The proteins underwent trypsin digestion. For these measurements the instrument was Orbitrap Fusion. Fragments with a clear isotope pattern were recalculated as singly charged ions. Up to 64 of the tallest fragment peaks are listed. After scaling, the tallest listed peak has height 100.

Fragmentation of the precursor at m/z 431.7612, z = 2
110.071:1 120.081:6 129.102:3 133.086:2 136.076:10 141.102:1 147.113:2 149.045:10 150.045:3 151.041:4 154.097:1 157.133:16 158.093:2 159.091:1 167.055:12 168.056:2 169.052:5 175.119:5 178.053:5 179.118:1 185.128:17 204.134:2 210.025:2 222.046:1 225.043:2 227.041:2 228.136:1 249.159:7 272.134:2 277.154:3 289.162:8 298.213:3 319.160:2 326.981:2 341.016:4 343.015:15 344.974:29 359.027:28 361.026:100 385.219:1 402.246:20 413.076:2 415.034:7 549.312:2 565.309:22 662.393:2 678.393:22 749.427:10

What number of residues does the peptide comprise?
Residue count: 8.

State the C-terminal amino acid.
It is arginine (R).

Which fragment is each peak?
175.12 → y1 +R
289.16 → y3 +GG
402.25 → y4 +L
565.31 → y5 +Y
678.39 → y6 +L
749.43 → y7 +A
185.13 → b2 +LA
298.21 → b3 +L
158.09 → y1-NH3
272.13 → y3-NH3
385.22 → y4-NH3
157.13 → a2
228.14 → internal LGG
136.08 → Imm-Y

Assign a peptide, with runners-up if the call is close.
LALYLGGR
Est. probability: 0.99

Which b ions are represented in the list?
b2 and b3.

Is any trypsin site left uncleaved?
None.